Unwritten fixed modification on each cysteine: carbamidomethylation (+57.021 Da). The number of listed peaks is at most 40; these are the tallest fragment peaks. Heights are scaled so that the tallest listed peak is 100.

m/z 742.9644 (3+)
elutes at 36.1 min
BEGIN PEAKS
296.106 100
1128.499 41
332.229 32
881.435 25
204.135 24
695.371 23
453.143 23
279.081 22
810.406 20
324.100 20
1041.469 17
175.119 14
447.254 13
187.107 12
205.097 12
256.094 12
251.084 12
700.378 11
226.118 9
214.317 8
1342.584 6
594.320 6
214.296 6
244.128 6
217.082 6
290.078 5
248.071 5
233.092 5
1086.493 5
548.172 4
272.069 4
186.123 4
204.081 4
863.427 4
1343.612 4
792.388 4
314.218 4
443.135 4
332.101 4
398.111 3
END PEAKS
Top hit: CYECNGTDVSCADTFDKGK (99%)
Modified residues: only the fixed ones | Calculated monoisotopic mass: 2225.8664 Da | Mass error: +2.2 ppm | Backbone bonds with an ion: 12 of 18
Labelled peaks: 186.123 y2-H2O, 187.107 y2-NH3, 204.135 y2, 217.082 int. TD, 244.128 int. DK, 248.071 int. SC, 272.069 int. EC-H2O, 290.078 int. EC, 296.106 a2, 314.218 y3-H2O, 324.100 b2, 332.101 int. CNG, 332.229 y3, 447.254 y4, 453.143 b3, 594.320 y5, 695.371 y6, 792.388 y7-H2O, 810.406 y7, 863.427 y8-H2O, 881.435 y8, 1041.469 y9, 1128.499 y10, 1342.584 y12

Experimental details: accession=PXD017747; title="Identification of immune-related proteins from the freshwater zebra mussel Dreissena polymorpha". The sample was taken from Dreissena polymorpha. The proteins had been digested by trypsin. Instrument used: Q Exactive HF.